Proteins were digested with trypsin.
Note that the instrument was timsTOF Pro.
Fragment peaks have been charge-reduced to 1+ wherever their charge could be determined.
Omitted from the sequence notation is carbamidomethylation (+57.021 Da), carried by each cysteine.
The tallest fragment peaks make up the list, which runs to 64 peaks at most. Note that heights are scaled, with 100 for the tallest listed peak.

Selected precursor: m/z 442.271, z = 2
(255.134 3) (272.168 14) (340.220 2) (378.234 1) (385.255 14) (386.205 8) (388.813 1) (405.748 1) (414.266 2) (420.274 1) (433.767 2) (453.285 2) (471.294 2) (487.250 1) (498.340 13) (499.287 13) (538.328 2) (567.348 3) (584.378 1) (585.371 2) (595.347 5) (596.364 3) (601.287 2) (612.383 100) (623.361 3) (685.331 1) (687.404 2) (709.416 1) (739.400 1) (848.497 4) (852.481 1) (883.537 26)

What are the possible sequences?
GK(hib)NLLPR [fairly confident, 90%]

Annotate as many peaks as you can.
- b2-NH3, 255.134
- y2, 272.168
- y3, 385.255
- b3, 386.205
- a4, 471.294
- y4, 498.340
- b4, 499.287
- a5, 584.378
- b5-NH3, 595.347
- b5, 612.383
- b6, 709.416
- p, 883.537

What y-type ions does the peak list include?
y2, y3 and y4.

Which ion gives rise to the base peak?
m/z 612.383: b5, the first 5 residues (GKNLL), charge 1+.

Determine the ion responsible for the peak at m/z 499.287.
m/z 499.287 is identified as b4, representing the first 4 residues (GKNL), charge 1+.